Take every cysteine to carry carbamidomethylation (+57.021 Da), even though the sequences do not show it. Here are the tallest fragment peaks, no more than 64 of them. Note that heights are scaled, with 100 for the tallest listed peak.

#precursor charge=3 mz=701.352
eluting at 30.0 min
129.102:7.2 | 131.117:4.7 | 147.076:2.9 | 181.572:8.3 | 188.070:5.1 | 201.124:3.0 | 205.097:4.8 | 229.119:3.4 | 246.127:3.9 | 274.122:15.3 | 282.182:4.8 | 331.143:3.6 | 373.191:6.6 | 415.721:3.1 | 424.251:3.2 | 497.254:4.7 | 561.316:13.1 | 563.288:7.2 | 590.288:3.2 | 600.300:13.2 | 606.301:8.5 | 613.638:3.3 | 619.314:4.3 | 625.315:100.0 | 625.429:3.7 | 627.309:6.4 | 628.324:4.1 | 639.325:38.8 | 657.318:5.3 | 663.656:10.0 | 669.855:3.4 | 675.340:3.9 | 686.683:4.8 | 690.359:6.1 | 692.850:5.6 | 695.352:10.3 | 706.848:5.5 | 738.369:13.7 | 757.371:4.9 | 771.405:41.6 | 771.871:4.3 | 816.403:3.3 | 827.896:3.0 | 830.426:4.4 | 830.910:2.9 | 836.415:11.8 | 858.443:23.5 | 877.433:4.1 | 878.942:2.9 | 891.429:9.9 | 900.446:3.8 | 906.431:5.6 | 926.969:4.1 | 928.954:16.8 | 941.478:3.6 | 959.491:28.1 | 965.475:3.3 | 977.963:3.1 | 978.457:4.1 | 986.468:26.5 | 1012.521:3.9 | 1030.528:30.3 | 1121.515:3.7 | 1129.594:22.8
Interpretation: IDGQGRPRTSQSEETRVW
Probability correct: 0.90
Modified residues: none | Share of listed intensity explained: 39% | Bond coverage: 8 of 17 | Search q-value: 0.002 | Stretches of unproven order: G3-R6, P7-T9, S10-Q11, S12-E13, T15-V17
Fragment assignments: y1 at 205.10, y4 at 561.32, y5 at 690.36, y7 at 906.43, y9 at 1121.52, y12(2+) at 738.37, y16(3+) at 625.32, y17(3+) at 663.66, b2 at 229.12, b13(2+) at 706.85, y14-NH3(2+) at 836.42, y15-NH3(2+) at 900.45, y16-NH3(2+) at 928.95, y17-NH3(2+) at 986.47, b16-NH3(2+) at 891.43, a2 at 201.12, p-H2O(3+) at 695.35

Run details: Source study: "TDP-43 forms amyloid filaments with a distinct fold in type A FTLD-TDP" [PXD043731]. Sample species: Homo sapiens. Protease used: chymotrypsin. The spectra come from Orbitrap Eclipse, and fragmentation was by HCD.